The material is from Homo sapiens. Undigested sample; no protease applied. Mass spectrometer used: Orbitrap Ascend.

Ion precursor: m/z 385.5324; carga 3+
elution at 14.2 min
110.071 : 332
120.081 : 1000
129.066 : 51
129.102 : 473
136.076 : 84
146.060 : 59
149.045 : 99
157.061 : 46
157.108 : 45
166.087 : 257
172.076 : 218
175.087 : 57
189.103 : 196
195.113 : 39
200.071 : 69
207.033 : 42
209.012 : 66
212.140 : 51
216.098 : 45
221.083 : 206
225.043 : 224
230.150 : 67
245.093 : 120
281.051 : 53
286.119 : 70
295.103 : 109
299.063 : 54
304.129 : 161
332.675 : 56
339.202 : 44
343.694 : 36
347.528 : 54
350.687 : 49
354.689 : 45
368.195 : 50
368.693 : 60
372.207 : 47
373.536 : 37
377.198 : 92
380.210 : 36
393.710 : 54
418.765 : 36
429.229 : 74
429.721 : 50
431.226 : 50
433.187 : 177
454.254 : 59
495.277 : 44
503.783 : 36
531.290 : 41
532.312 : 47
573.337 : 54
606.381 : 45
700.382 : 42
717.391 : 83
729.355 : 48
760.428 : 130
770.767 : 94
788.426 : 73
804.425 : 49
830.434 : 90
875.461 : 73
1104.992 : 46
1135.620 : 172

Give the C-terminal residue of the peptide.
That is phenylalanine (F).

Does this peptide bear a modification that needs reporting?
No, nothing to report.

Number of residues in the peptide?
11 residues in total.

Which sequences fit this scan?
KTKSSQGASNF (near certain)

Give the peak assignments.
166.09 y1 | 230.15 b2 | 532.31 b5 | 717.39 b7 | 788.43 b8 | 875.46 b9 | 212.14 b2-H2O | 350.69 b7-NH3^2 | 429.23 b9-H2O^2 | 429.72 b9-NH3^2 | 760.43 a8 | 216.10 int GAS | 431.23 int KSSQ | 120.08 F immonium

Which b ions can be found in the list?
b2, b5, b7, b8 and b9.

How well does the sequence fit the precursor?
Calc. m/z 385.5315, error +2.3 ppm.

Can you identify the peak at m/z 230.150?
The ion b2 accounts for m/z 230.150: the first 2 residues (KT), charge 1+.